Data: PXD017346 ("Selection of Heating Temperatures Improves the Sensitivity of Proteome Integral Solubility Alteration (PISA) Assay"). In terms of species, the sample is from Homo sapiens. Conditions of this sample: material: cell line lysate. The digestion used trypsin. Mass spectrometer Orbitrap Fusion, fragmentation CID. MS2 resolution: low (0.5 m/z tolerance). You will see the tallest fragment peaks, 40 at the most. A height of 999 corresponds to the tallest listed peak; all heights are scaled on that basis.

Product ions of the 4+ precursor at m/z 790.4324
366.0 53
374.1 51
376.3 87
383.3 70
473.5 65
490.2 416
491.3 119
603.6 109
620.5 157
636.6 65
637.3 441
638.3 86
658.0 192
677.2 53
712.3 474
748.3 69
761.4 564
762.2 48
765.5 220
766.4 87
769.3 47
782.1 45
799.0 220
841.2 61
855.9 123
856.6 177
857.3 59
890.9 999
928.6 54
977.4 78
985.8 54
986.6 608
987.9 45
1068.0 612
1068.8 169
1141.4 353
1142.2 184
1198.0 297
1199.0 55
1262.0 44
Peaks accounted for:
y1 +K(+229.16): 376.3
y2 +N: 490.2
y3 +F: 637.3
y4 +Q: 765.5
y4++: 383.3
b10++: 855.9
b13++ +PYY: 1068.0
b14++ +F: 1141.4
b15++ +L: 1198.0
b16++ +Q: 1262.0
y4-NH3: 748.3
y2 iso1: 491.3
y3 iso1: 638.3
y4 iso1: 766.4
Best match: (+229.16)-K(+229.16)YDFLIIEDDPYYFLQFNK(+229.16) - 99%
Modifications: a TMT 6/10/11-plex tag on the N-terminus, a TMT 6/10/11-plex tag on K1 and a TMT 6/10/11-plex tag on K19; Molecular formula: C145[13C]12H227N26[15N]3O39; Error: +0.6 ppm; Bond coverage: 7 of 18; Organism: Homo sapiens